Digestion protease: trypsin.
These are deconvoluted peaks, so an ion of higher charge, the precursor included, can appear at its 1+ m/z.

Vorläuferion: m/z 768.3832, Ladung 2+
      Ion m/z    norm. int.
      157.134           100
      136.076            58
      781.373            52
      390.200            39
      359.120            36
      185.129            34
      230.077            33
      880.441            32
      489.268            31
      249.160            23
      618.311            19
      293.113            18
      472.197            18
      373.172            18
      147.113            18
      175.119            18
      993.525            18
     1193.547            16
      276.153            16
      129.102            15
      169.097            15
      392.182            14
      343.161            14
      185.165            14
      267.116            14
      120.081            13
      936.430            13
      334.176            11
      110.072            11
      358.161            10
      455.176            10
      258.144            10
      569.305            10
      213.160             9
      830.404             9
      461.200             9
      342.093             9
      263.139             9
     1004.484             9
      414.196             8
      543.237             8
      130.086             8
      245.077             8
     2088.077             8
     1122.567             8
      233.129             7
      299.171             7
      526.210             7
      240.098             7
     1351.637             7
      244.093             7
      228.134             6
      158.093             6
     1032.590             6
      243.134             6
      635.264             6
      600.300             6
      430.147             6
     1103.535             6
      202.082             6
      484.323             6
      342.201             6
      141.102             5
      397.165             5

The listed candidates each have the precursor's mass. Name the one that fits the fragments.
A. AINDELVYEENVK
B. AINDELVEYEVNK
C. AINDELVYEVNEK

AINDELVYEVNEK (C).

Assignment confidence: 99%
Annotation: 129.10 y1-H2O, 130.09 y1-NH3, 136.08 immonium Y, 147.11 y1, 157.13 a2, 185.13 b2, 185.17 LV-CO internal, 202.08 ND-CO internal, 213.16 LV internal, 228.13 IN internal, 230.08 ND internal, 243.13 EL internal, 244.09 NE internal, 245.08 DE internal, 258.14 y2-H2O, 263.14 VY internal, 276.15 y2, 293.11 YE internal, 299.17 b3, 342.20 ELV internal, 343.16 IND internal, 358.16 DEL internal, 359.12 NDE internal, 373.17 y3-NH3, 390.20 y3, 392.18 VYE internal, 414.20 b4, 489.27 y4, 526.21 b5-NH3, 543.24 b5, 600.30 y5-H2O, 618.31 y5, 781.37 y6, 880.44 y7, 993.53 y8, 1122.57 y9, 1351.64 y11